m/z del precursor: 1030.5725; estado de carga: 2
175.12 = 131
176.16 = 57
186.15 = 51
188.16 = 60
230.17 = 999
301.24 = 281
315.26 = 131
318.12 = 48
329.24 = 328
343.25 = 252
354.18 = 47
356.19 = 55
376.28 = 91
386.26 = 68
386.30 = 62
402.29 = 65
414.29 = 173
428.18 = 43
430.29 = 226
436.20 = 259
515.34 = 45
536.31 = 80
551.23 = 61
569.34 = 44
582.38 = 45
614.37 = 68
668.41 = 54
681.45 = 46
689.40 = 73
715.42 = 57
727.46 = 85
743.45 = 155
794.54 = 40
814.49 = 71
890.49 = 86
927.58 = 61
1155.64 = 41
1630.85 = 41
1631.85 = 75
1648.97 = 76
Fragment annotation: 175.12 is y1+ +R | 436.20 is y3+ +TC[Carbamidomethyl] | 551.23 is y4+ +D | 1630.85 is y14+ | 329.24 is b1+ +[TMT6plex]-V | 430.29 is b2+ +T | 614.37 is b4+ +PS | 715.42 is b5+ +T | 814.49 is b6+ +V | 927.58 is b7+ +L | 318.12 is y2-NH3+ | 301.24 is a1+ | 402.29 is a2+ | 230.17 is whole tag | 1631.85 is y14+ isotope
Best match: [TMT6plex]-VTPSTVLLQVLEDTC[Carbamidomethyl]R (99%)
PTMs: a TMT 6/10/11-plex tag on the N-terminus and carbamidomethylation on C15
Mass error: +5.7 ppm
Cleavages seen: 9 of 15
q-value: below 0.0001
Species: Mus musculus
Neutral mass: 2059.130 Da
Order taken from the database: P3-S4, L8-E12, T14-C15

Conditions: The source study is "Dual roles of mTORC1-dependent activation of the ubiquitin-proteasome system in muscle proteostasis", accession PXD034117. Sample: Mus musculus. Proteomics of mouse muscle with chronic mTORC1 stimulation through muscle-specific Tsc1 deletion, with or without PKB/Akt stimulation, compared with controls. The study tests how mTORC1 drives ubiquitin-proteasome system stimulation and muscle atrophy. Peptides were generated by digestion with trypsin. Acquisition was done on Q Exactive HF.